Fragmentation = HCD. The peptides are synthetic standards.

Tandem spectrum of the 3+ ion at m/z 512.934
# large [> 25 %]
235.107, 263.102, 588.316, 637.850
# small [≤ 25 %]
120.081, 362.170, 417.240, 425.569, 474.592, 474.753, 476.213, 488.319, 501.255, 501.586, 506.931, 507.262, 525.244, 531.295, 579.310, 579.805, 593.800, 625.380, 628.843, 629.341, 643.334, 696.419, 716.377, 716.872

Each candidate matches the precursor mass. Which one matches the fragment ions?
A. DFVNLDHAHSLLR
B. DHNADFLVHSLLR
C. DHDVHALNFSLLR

The answer is A.

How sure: 0.99
Ion assignments: y4 (488.319), y5 (625.380), y6 (696.419), y7++ (417.240), y8++ (474.753), y9++ (531.295), y10++ (588.316), y11++ (637.850), y11+++ (425.569), y12+++ (474.592), b2 (263.102), b3 (362.170), b4 (476.213), b9++ (525.244), y10-H2O++ (579.310), y10-NH3++ (579.805), y11-H2O++ (628.843), y11-NH3++ (629.341), a2 (235.107), precursor-H2O+++ (506.931), precursor-NH3+++ (507.262), imm(F) (120.081)